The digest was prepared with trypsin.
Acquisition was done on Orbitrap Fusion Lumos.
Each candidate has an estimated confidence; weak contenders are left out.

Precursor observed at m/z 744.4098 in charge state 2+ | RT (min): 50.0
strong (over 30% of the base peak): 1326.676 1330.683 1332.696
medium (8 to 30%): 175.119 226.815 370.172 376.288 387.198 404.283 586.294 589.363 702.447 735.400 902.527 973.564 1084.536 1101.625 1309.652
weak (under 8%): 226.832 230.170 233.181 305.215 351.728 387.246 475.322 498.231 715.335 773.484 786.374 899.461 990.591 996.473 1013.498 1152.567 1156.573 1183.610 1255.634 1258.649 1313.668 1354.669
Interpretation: [TMTpro]-VANLAEAQPDR
P(correct): 99%
Alternative assignments: none close
Molecular formula: C57[13C]7H107N17[15N]2O21
Calculated monoisotopic mass: 1486.8064 Da
Intensity explained: 45%
Cleavages seen: 9 of 10
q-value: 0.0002
Measured neutral mass: 1486.805 Da
Order taken from the database: P9-D10
Explained peaks:
- y1, 175.119
- intact tag, 305.215
- y3-NH3, 370.172
- a1, 376.288
- y3, 387.198
- b1, 404.283
- b2, 475.322
- y4-NH3, 498.231
- y5, 586.294
- b3, 589.363
- b4, 702.447
- y6, 715.335
- parent-H2O^2, 735.400
- b5, 773.484
- y7, 786.374
- y8, 899.461
- b6, 902.527
- b7, 973.564
- y9-NH3, 996.473
- y9, 1013.498
- y10, 1084.536
- b8, 1101.625